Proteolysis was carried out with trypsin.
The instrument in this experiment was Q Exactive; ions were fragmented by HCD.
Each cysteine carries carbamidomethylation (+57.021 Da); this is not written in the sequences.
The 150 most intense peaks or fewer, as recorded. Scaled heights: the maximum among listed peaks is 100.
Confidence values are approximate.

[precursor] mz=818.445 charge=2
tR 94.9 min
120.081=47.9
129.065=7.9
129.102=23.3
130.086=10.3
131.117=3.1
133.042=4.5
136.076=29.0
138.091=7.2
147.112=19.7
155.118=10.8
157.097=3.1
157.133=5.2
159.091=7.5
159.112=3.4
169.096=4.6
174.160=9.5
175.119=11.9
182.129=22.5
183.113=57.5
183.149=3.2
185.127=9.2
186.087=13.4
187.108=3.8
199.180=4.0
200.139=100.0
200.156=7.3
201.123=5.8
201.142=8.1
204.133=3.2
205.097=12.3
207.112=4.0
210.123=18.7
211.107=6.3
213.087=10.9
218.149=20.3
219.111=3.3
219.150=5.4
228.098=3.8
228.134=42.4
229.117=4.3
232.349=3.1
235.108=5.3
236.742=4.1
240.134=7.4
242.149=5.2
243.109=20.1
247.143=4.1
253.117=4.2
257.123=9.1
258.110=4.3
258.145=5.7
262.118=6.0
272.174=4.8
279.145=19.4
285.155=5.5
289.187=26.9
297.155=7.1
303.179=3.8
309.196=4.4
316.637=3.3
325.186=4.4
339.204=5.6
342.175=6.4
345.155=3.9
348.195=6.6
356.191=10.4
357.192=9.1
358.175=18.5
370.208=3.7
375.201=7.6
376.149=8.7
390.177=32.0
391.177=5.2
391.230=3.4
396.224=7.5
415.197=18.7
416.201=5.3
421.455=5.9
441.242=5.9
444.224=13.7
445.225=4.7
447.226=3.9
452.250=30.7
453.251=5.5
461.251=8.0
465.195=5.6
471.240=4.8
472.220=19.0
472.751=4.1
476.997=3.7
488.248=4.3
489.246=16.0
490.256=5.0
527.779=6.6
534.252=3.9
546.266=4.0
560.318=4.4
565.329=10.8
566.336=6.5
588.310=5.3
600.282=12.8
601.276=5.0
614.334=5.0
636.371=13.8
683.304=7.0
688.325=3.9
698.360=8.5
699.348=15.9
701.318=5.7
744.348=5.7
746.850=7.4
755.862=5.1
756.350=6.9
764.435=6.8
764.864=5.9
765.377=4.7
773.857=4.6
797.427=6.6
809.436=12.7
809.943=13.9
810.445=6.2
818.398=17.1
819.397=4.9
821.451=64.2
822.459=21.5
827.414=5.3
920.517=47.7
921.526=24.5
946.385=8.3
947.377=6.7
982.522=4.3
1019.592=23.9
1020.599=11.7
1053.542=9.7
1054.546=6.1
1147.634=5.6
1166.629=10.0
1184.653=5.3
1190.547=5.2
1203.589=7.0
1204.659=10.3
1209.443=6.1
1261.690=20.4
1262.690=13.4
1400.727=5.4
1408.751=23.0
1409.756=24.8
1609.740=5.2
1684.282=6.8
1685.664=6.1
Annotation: 147.11 (y1+ +K), 218.15 (y2+ +A), 289.19 (y3+ +A), 452.25 (y4+ +Y), 565.33 (y5+ +L), 636.37 (y6+ +A), 764.44 (y7+ +Q), 821.45 (y8+ +G), 920.52 (y9+ +V), 1019.59 (y10+ +V), 1147.63 (y11+ +Q), 1204.66 (y12+ +G), 1261.69 (y13+ +G), 1408.75 (y14+ +F), 228.13 (b2+ +QV), 375.20 (b3+ +F), 489.25 (b5+ +GG), 1184.65 (b12+), 129.10 (y1-H2O+), 130.09 (y1-NH3+), 201.12 (y2-NH3+), 210.12 (b2-H2O+), 211.11 (b2-NH3+), 358.18 (b3-NH3+), 415.20 (b4-NH3+), 471.24 (b5-H2O+), 472.22 (b5-NH3+), 600.28 (b6-NH3+), 698.36 (b7-H2O+), 699.35 (b7-NH3+), 797.43 (b8-H2O+), 982.52 (b10-H2O+), 1053.54 (b11-H2O+), 1166.63 (b12-H2O+), 1400.73 (b14-H2O+), 200.14 (a2+), 461.25 (a5+), 809.44 (precursor-H2O++), 809.94 (precursor-NH3++), 157.10 (internal VG), 157.13 (internal AL-CO), 185.13 (internal AL), 186.09 (internal GQ), 205.10 (internal FG), 207.11 (internal YA-CO), 219.15 (internal VF-CO), 235.11 (internal YA), 243.11 (internal GGQ), 247.14 (internal VF), 257.12 (internal GQA), 262.12 (internal FGG), 285.16 (internal GQV), 342.18 (internal GGQV), 356.19 (internal VGQA), 370.21 (internal GQAL), 390.18 (internal FGGQ), 120.08 (Imm-F), 136.08 (Imm-Y), 201.14 (a2+ isotope), 391.18 (internal FGGQ isotope), 416.20 (b4-NH3+ isotope), 453.25 (y4+ isotope), 566.34 (y5+ isotope), 810.45 (precursor-NH3++ isotope), 822.46 (y8+ isotope), 921.53 (y9+ isotope), 1020.60 (y10+ isotope), 1054.55 (b11-H2O+ isotope), 1262.69 (y13+ isotope), 1409.76 (y14+ isotope)
Leading candidate: QVFGGQVVGQALYAAK
Posterior probability: 0.99
Other possibilities: none close
Chemical formula: C75H118N20O21
Theoretical neutral mass: 1634.8780 Da
Intensity explained: 67%
Bonds covered: 14 of 15